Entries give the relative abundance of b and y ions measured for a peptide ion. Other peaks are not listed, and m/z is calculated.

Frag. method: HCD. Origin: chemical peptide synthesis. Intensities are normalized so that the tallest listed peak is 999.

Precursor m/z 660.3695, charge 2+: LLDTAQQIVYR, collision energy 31
> m/z = 175.119 | I = 140 | label = y1
> m/z = 227.175 | I = 250 | label = b2
> m/z = 338.182 | I = 180 | label = y2
> m/z = 342.202 | I = 150 | label = b3
> m/z = 437.251 | I = 180 | label = y3
> m/z = 443.250 | I = 50 | label = b4
> m/z = 514.287 | I = 30 | label = b5
> m/z = 550.335 | I = 150 | label = y4
> m/z = 642.346 | I = 20 | label = b6
> m/z = 678.393 | I = 240 | label = y5
> m/z = 770.404 | I = 20 | label = b7
> m/z = 806.452 | I = 430 | label = y6
> m/z = 877.489 | I = 360 | label = y7
> m/z = 978.537 | I = 340 | label = y8
> m/z = 1093.564 | I = 999 | label = y9
> m/z = 1206.648 | I = 100 | label = y10

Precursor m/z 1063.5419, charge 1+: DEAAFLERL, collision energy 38
> m/z = 132.102 | I = 10 | label = y1
> m/z = 245.077 | I = 490 | label = b2
> m/z = 288.203 | I = 190 | label = y2
> m/z = 316.114 | I = 999 | label = b3
> m/z = 387.151 | I = 679 | label = b4
> m/z = 417.246 | I = 90 | label = y3
> m/z = 530.330 | I = 40 | label = y4
> m/z = 534.219 | I = 140 | label = b5
> m/z = 647.304 | I = 40 | label = b6
> m/z = 677.398 | I = 30 | label = y5
> m/z = 748.435 | I = 20 | label = y6
> m/z = 776.346 | I = 10 | label = b7
> m/z = 819.472 | I = 170 | label = y7
> m/z = 932.447 | I = 50 | label = b8
> m/z = 948.515 | I = 270 | label = y8

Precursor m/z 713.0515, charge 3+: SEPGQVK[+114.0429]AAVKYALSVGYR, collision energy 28
> m/z = 175.119 | I = 26 | label = y1
> m/z = 217.082 | I = 231 | label = b2
> m/z = 395.204 | I = 26 | label = y3
> m/z = 494.272 | I = 51 | label = y4
> m/z = 528.795 | I = 103 | label = y9++
> m/z = 581.304 | I = 154 | label = y5
> m/z = 649.367 | I = 51 | label = y12++
> m/z = 694.388 | I = 179 | label = y6
> m/z = 765.425 | I = 179 | label = y7
> m/z = 770.436 | I = 179 | label = y13++
> m/z = 819.970 | I = 154 | label = y14++
> m/z = 883.999 | I = 77 | label = y15++
> m/z = 912.510 | I = 256 | label = y16++
> m/z = 928.489 | I = 282 | label = y8
> m/z = 961.036 | I = 999 | label = y17++
> m/z = 1056.584 | I = 77 | label = y9
> m/z = 1226.689 | I = 26 | label = y11

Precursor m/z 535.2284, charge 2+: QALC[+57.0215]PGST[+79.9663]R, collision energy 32
> m/z = 175.119 | I = 250 | label = y1
> m/z = 200.103 | I = 280 | label = b2
> m/z = 299.123 | I = 110 | label = y5++
> m/z = 313.187 | I = 450 | label = b3
> m/z = 379.139 | I = 130 | label = y6++
> m/z = 500.186 | I = 160 | label = y4
> m/z = 597.239 | I = 999 | label = y5
> m/z = 757.270 | I = 160 | label = y6
> m/z = 870.354 | I = 230 | label = y7